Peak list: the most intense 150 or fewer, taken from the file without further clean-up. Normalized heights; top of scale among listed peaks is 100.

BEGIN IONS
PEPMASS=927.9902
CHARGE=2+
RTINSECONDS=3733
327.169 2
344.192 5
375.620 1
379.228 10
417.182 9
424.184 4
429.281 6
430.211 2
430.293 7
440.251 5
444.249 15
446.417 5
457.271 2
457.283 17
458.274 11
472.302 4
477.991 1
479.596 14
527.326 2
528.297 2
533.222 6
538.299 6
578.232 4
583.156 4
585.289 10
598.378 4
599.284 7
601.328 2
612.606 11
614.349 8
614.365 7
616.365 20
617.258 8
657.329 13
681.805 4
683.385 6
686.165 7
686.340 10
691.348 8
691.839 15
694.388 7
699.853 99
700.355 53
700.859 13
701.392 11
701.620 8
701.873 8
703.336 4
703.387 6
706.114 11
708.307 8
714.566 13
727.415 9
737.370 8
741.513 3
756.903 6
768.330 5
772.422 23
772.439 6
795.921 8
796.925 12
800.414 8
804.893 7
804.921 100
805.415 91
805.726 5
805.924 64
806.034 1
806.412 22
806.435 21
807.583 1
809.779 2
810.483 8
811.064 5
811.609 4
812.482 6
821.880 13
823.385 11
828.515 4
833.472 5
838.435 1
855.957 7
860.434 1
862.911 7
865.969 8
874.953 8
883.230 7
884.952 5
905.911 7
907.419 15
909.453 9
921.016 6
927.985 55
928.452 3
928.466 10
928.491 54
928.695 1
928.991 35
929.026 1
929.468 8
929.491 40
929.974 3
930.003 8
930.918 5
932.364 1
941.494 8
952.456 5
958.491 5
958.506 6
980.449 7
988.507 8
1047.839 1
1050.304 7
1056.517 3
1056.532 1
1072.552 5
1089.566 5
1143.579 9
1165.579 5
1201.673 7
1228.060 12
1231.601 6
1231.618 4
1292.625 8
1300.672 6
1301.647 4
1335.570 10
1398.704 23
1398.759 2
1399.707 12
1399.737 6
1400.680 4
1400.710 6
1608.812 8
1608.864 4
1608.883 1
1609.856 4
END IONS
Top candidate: FVPLPASANWASGLTPAR
Reliability: 99%
Other candidates: none found
PTMs: none | Monoisotopic mass: 1853.9788 Da | Matched intensity: 30% | Bonds covered: 11 of 17 | Order taken from the database: F1-V2, A6-S7, G13-L14, T15-R18
Peak labels: 344.192 b3; 429.281 a4; 444.249 y4; 457.283 b4; 614.365 y6; 683.385 y7-18; 691.348 y14-17^2; 694.388 b7-18; 699.853 y14^2; 700.355 y14^2 iso1; 700.859 y14^2 iso2; 701.392 y7; 772.439 y8; 795.921 y16-18^2; 804.921 y16^2; 941.494 y9-17; 958.506 y9; 1072.552 y10; 1143.579 y11; 1301.647 y13; 1398.704 y14; 1399.707 y14 iso1; 1400.710 y14 iso2; 1608.864 y16; 1609.856 y16 iso1

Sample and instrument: Conditions of this sample: organism: Macaca fascicularis; material: sperm. Enzymatic digestion was performed using trypsin. Source instrument: timsTOF Pro.